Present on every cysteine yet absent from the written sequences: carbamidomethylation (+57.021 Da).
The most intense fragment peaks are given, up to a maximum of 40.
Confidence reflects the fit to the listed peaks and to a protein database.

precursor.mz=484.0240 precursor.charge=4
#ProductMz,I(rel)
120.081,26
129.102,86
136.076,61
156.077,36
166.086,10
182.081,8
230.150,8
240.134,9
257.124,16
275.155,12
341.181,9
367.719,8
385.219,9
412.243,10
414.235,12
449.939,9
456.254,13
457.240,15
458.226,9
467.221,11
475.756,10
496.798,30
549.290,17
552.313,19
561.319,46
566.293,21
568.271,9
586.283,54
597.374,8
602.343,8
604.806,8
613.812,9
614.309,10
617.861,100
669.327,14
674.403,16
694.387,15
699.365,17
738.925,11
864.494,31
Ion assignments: 182.08: y1 +Y, 467.22: y3 +RE, 566.29: y4 +V, 694.39: y5 +K, 864.49: y7 +GL, 496.80: y8++ +K, 561.32: y9++ +E, 617.86: y10++ +L, 412.24: y10+++, 674.40: y11++ +I, 449.94: y11+++, 738.93: y12++ +E, 602.34: y15+++ +KAE, 457.24: b5, 586.28: b6 +E, 699.37: b7 +I, 552.31: y9-H2O++, 240.13: b3-NH3, 120.08: b3-H2O++, 568.27: b6-H2O, 341.18: b7-H2O++, 385.22: int. VRE, 458.23: int. KAEE, 136.08: Imm-Y
Best match: GAKAEEILEKGLKVREY
Estimated confidence: 0.99
Modifications: none
Elemental formula: C86H145N23O27
Calculated mass: 1932.0680 Da
Mass error: -0.6 ppm
Intensity explained: 67%
Cleavages seen: 11 of 16
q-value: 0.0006
Source protein: Large ribosomal subunit protein uL5 (RPL11, P62913)
Residues: 76-92
Protein's organism: Homo sapiens
Peptide ends: one end was not made by the enzyme
Residues the ladder does not order: G1-A2, K3-E5, G11-L12, R15-E16

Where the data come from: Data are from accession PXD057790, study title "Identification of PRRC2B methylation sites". The specimen is from Homo sapiens. Sample conditions: strain: HEK 293T; extract: chymotrypsin digest. Protease: chymotrypsin. Instrument: Q Exactive, HCD.